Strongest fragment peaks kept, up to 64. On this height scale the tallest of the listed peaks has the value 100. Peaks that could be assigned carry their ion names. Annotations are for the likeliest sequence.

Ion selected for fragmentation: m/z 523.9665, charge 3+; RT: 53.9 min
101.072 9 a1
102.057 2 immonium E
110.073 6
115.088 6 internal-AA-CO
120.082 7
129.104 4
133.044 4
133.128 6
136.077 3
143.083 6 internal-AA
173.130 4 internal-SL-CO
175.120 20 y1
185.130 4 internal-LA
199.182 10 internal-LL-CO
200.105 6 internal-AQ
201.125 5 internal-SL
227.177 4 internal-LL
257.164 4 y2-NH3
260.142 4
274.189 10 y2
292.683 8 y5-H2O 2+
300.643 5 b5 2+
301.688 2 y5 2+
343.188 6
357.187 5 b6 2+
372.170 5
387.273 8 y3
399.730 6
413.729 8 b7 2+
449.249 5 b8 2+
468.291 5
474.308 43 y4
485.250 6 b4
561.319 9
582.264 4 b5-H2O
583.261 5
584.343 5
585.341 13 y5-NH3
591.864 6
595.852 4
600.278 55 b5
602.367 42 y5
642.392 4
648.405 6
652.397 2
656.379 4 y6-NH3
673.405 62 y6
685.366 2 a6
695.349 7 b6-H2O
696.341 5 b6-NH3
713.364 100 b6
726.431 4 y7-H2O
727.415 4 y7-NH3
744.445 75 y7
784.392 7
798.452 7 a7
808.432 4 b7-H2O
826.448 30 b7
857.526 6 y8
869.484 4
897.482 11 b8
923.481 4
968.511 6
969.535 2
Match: QREADLLAAQSLVR (prob. 99%)
Monoisotopic mass: 1568.8635 Da
Precursor error: +9.0 ppm
Matched intensity: 83%
Residues whose order the peaks leave open: Q1-A4

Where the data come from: The material is from Homo sapiens. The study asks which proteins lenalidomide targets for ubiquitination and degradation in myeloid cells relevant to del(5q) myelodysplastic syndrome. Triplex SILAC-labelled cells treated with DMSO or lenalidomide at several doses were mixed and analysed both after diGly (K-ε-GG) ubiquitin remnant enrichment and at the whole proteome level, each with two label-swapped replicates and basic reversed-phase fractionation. The sample: extract: whole proteome; method: triplex SILAC (light/medium/heavy), basic reversed-phase fractionation, Q Exactive; silac mix: light lenalidomide 1 uM, medium lenalidomide 10 uM, heavy DMSO; fraction: 03. The protease here was trypsin. The technique used to fragment the peptides was HCD.